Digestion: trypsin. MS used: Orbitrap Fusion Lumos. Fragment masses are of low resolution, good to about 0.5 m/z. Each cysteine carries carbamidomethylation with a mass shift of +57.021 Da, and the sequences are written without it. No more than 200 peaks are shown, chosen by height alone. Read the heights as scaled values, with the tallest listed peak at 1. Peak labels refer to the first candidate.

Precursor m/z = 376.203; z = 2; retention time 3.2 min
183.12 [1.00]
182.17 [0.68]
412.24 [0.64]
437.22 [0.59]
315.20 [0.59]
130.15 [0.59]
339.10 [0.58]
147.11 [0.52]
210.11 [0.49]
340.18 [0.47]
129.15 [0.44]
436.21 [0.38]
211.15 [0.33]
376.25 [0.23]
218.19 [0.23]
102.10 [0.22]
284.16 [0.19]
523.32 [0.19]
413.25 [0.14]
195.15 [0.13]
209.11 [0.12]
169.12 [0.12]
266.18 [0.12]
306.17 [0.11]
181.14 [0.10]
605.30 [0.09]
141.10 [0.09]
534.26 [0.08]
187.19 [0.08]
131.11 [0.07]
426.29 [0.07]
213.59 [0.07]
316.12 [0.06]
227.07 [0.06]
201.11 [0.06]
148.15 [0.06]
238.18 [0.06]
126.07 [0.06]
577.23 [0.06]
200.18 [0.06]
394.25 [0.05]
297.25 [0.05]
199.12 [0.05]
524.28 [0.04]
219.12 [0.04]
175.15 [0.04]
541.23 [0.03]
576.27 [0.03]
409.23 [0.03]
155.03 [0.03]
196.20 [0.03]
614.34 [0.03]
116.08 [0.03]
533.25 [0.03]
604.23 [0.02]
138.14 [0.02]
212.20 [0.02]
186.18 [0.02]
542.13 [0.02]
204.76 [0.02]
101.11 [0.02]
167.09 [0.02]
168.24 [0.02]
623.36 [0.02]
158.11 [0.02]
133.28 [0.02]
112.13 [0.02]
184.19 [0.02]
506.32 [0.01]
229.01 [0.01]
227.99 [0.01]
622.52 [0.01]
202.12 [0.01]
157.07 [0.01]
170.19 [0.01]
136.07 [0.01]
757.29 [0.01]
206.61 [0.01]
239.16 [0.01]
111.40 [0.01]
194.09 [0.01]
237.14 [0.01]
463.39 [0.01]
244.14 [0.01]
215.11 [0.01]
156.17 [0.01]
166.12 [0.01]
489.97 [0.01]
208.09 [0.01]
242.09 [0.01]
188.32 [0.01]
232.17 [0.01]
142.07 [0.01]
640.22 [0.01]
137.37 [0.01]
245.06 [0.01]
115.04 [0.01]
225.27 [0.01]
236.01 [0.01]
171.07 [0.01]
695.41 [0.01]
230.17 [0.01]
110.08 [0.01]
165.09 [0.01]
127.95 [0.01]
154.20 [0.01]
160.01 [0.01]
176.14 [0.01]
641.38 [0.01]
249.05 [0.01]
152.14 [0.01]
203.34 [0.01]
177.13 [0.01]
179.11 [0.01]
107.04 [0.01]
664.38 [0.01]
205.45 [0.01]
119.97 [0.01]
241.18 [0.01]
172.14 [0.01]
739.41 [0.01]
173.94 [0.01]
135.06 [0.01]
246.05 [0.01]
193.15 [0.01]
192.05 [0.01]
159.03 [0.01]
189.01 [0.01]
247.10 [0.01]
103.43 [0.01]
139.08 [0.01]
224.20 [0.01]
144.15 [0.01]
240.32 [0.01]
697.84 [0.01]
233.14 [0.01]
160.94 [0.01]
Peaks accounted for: 147.11: y1 +K, 218.19: y2 +A, 315.20: y3 +P, 412.24: y4 +P, 541.23: y5 +E, 437.22: b4, 534.26: b5 +P, 605.30: b6 +A, 129.15: y1-H2O, 200.18: y2-H2O, 201.11: y2-NH3, 297.25: y3-H2O, 394.25: y4-H2O, 523.32: y5-H2O, 183.12: a2, 409.23: a4, 413.25: y4 M+1
Suggested sequence: [Gln->pyro-Glu]-QVEPPAK
Chance of being right: 99%
Mods: cyclisation to pyroglutamate on the N-terminus; Calculated mass: 750.3912 Da; Share of listed intensity explained: 42%; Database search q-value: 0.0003